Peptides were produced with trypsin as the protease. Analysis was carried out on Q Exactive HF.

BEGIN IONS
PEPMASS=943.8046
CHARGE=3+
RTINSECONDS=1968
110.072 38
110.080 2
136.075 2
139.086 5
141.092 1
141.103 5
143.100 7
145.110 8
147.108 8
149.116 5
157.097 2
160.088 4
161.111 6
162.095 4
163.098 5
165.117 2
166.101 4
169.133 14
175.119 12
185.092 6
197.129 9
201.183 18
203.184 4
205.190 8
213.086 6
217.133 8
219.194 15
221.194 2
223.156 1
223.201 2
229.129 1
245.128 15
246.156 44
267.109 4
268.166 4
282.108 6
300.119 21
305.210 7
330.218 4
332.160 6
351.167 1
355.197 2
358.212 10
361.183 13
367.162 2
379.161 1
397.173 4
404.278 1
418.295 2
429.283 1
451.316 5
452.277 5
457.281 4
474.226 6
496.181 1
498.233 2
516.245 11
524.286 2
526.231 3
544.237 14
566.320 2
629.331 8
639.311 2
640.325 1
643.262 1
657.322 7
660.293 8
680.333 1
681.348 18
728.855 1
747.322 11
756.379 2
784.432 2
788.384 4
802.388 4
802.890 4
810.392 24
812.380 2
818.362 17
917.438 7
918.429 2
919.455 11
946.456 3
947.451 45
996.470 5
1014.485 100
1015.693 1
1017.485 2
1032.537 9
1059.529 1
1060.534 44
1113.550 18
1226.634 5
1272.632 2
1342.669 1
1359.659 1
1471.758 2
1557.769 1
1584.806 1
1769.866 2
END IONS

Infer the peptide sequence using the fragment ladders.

The neutral mass is 2828.392 Da for the 3+ precursor at m/z 943.8046.

y series read C-terminus first; origin at water plus a proton (19.018):
y1 175.119: +156.101 = R
y2 246.156: +71.037 = A
y3 361.183: +115.027 = D
y ion 660.293: +299.110 = residues not identified by this step
y ion 747.322: +87.029 = S
y ion 818.362: +71.040 = A
y ion 917.438: +99.076 = V
y ion 1014.485: +97.047 = P
y ion 1113.550: +99.065 = V
y ion 1226.634: +113.084 = L/I
y ion 1557.769: +331.135 = residues not identified by this step
y ion 1769.866: +212.097 = possibly D + P
Whole peptide (MH+) minus the last y ion: 1059.53 = residues not identified by this step

b series, read from the N-terminus, starting from a proton (1.007):
b1 452.277: +451.270 = F with the terminal +304.21
b2 566.320: +114.043 = N
b3 681.348: +115.028 = D
b4 810.392: +129.044 = E
b5 947.451: +137.059 = H
b6 1060.534: +113.083 = L/I
b8 1272.632: +212.098 = possibly D + P
b9 1359.659: +87.027 = S

From b 1359.659, y 1226.634 and the neutral mass: 244.11 = possibly F + P, or L/I + M

The steps fix (itraq8)-FNDEHL[212.098 Da]S[244.11 Da]LVPVAS[299.110 Da]DAR, where a mass stands for residues that they leave open. L is written for L/I.

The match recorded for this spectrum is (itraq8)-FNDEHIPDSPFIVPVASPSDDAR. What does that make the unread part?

212.098 Da is PD, whose residues add up to 212.080.
244.11 Da is PF, whose residues add up to 244.121.
299.110 Da is PSD, whose residues add up to 299.112.
Its calculated mass is 2828.392 Da, and the precursor gives 2828.392.

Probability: 99%
Fragment assignments: 110.072 (Imm-H), 157.097 (SP-CO internal), 169.133 (VP-CO internal), 175.119 (y1), 185.092 (SP internal), 197.129 (VP internal), 213.086 (PD internal), 217.133 (PF-CO internal), 229.129 (y2-NH3), 245.128 (PF internal), 246.156 (y2), 267.109 (EH internal), 268.166 (PVA internal), 282.108 (PDS-H2O internal), 300.119 (PDS internal), 305.210 (tag ion), 332.160 (SPF internal), 355.197 (PVAS internal), 358.212 (PFI internal), 361.183 (y3), 397.173 (PDSP internal), 452.277 (b1), 457.281 (PFIV internal), 474.226 (b5^2), 496.181 (NDEH internal), 544.237 (PDSPF internal), 566.320 (b2), 643.262 (y6-NH3), 657.322 (PDSPFI internal), 660.293 (y6), 680.333 (b9^2), 681.348 (b3), 728.855 (b10^2), 747.322 (y7), 802.388 (b11^2), 802.890 (b11^2 iso1), 810.392 (b4), 818.362 (y8), 917.438 (y9), 919.455 (a5), 947.451 (b5), 996.470 (y10-H2O), 1014.485 (y10), 1032.537 (a6), 1060.534 (b6), 1113.550 (y11), 1226.634 (y12), 1272.632 (b8), 1359.659 (b9), 1557.769 (y15), 1769.866 (y17)